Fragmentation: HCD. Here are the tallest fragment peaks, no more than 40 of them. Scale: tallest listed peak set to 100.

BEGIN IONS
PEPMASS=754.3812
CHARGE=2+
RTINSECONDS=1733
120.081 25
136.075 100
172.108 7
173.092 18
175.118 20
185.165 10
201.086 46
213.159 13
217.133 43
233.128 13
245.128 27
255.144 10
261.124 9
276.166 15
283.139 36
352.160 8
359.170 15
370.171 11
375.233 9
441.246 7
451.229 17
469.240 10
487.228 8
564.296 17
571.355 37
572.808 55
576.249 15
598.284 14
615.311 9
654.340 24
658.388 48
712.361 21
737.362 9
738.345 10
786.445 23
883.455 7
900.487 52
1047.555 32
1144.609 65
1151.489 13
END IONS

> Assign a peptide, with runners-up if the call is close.
- AEYPFNQSPVVTR (0.99)

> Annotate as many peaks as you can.
120.081 immonium F; 136.075 immonium Y; 173.092 a2; 175.118 y1; 201.086 b2; 217.133 internal-PF-CO; 233.128 internal-YP-CO; 245.128 internal-PF; 261.124 internal-YP; 276.166 y2; 359.170 internal-PFN; 375.233 y3; 487.228 internal-PFNQ; 564.296 y10-NH3(2+); 571.355 y5; 572.808 y10(2+); 654.340 y11(2+); 658.388 y6; 786.445 y7; 883.455 y8-NH3; 900.487 y8; 1047.555 y9; 1144.609 y10

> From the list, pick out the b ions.
b2.

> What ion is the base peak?
That's immonium Y at m/z 136.075, in other words the immonium ion of tyrosine.

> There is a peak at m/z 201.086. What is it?
Assignment for m/z 201.086: b2, i.e. the first 2 residues (AE), charge 1+.